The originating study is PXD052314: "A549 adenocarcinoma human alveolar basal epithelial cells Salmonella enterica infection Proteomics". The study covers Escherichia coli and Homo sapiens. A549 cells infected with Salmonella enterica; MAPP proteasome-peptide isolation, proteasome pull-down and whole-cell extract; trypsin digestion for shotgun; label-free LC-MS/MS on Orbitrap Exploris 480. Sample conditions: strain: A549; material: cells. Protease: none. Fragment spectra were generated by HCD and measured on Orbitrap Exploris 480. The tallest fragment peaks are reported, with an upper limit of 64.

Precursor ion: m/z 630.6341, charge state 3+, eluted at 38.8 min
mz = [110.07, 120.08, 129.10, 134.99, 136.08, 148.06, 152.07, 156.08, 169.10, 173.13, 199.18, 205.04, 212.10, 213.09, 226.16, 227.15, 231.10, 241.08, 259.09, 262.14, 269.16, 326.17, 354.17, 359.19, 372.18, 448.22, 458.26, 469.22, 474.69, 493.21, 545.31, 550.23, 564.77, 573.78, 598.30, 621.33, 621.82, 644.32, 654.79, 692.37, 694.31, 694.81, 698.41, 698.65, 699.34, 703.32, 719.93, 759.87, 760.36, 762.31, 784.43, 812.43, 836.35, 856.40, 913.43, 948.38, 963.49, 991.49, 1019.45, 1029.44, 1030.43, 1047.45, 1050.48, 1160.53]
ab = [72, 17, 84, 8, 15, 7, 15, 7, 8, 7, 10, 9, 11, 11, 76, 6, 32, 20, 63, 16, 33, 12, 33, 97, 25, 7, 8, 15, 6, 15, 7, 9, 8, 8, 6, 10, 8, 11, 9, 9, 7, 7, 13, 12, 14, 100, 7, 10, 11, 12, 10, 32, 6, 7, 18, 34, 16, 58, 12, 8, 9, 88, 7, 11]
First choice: EELLPNSGHGPDGEVPKD
Confidence: 0.99
Competing matches: none
Molecular formula: C80H124N22O31
Source protein: Interferon regulatory factor 3 (IRF3, Q14653)
Peaks accounted for: 110.07 -> Imm-H, 212.10 -> PN internal, 213.09 -> PD internal, 226.16 -> PK internal, 231.10 -> a2, 241.08 -> b2-H2O, 259.09 -> b2, 262.14 -> y2, 326.17 -> EVP internal, 354.17 -> b3-H2O, 359.19 -> y3, 372.18 -> b3, 458.26 -> y4, 493.21 -> PNSGH internal, 550.23 -> PNSGHG internal, 644.32 -> y6, 654.79 -> y13++, 694.31 -> y14-H2O++, 694.81 -> y14-NH3++, 703.32 -> y14++, 856.40 -> y8, 913.43 -> y9, 1050.48 -> y10